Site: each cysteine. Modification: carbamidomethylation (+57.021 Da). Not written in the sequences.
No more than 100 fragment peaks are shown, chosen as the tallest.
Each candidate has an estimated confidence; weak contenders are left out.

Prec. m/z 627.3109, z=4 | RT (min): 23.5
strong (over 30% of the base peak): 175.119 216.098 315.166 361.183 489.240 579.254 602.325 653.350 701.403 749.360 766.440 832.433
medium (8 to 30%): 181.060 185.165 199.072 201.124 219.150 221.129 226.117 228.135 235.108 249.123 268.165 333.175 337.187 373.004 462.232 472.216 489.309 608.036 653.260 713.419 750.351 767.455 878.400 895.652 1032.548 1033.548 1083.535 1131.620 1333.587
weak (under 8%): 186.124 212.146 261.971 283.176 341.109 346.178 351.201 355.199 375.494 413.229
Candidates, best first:
1. SQVFSTAEDNQPAVSIMVLQGER (confidence 0.99)
Calculated mass: 2505.2170 Da
Bonds covered: 11 of 22
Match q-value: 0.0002
Protein's organism: Helicobacter pylori
Measured neutral mass: 2505.214 Da
Fragment assignments: 175.12 y1; 199.07 b2-17; 201.12 internal-SI; 216.10 b2; 226.12 internal-QP; 228.14 internal-QV; 235.11 internal-FS; 268.17 internal-PAV; 315.17 b3; 351.20 y6^2; 355.20 internal-PAVS; 361.18 y3; 462.23 b4; 472.22 y4-17; 489.24 y4; 602.33 y5; 832.43 y7; 1032.55 y9; 1033.55 y9 M+1; 1131.62 y10

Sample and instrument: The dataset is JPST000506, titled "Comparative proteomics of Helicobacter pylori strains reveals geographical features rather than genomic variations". Experimental condition: organism: Helicobacter pylori. Proteolytic enzyme: trypsin.